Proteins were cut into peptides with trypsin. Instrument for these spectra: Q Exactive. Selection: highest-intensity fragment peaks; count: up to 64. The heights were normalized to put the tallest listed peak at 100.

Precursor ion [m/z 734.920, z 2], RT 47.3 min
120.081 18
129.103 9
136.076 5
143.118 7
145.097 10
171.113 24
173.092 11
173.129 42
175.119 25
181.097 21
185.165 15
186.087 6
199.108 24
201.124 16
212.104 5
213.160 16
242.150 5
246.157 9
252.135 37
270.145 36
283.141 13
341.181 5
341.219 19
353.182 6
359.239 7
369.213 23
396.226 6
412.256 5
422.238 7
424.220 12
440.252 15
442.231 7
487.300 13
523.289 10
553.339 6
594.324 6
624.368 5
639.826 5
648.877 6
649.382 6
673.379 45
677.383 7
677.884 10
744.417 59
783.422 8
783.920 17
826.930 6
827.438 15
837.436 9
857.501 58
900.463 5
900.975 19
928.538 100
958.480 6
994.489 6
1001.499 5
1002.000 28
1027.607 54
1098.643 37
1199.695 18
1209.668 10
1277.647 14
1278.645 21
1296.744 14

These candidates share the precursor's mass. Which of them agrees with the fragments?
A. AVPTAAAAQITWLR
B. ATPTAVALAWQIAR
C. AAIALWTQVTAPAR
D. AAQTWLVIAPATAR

B (ATPTAVALAWQIAR). Totals of matched b and y ions: 4 for A, 16 for B, 3 for C and 2 for D.

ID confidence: very strong, 99%
Peak assignments: 143.118: AV-CO internal; 145.097: a2; 171.113: AV internal; 173.092: b2; 175.119: y1; 181.097: TP-H2O internal; 199.108: TP internal; 242.150: a3; 246.157: y2; 252.135: b3-H2O; 270.145: b3; 353.182: b4-H2O; 359.239: y3; 369.213: PTAV internal; 424.220: b5-H2O; 440.252: PTAVA internal; 442.231: b5; 487.300: y4; 523.289: b6-H2O; 553.339: PTAVAL internal; 594.324: b7-H2O; 648.877: y12++; 649.382: y12++ 13C; 673.379: y5; 744.417: y6; 857.501: y7; 928.538: y8; 1027.607: y9; 1098.643: y10; 1199.695: y11; 1296.744: y12